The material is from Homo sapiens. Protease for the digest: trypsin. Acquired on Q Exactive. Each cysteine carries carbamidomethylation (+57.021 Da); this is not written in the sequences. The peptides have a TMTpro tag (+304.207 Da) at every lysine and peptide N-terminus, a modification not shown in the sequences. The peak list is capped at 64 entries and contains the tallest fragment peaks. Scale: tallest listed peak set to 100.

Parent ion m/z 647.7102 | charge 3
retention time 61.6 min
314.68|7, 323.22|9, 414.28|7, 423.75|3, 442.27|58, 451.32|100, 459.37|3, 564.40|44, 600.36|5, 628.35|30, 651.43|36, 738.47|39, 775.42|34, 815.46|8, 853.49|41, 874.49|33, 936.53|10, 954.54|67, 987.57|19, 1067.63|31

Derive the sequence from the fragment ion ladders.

Precursor m/z = 647.7102, charge = 3+, neutral mass = 1940.109 Da.

Take water plus a proton (19.018) as the start and read the y series from the C-terminus:
y1 451.32: +432.30 = K(+304.21)
y2 564.40: +113.08 = L/I
y3 651.43: +87.03 = S
y4 738.47: +87.04 = S
y5 853.49: +115.02 = D
y6 954.54: +101.05 = T
y7 1067.63: +113.09 = L/I
From the final y ion to the whole peptide (MH+): 873.49 = an open gap

b series, N-terminal end first, starting from the mass of a proton (1.007):
b1 442.27: +441.26 = H with the terminal +304.21
b2 628.35: +186.08 = W
b3 775.42: +147.07 = F
b4 874.49: +99.07 = V
b5 987.57: +113.08 = L/I

We match the spectrum to HWFVLTDSSLK, calculated mass 1940.102 Da. The masses do not tell L from I, so that choice is not read from the ladders.

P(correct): 99%
Fragment matches:
451.32  y1
564.40  y2
651.43  y3
738.47  y4
853.49  y5
954.54  y6
1067.63  y7
442.27  b1
628.35  b2
314.68  b2(2+)
775.42  b3
874.49  b4
987.57  b5
936.53  y6-18
414.28  a1
600.36  a2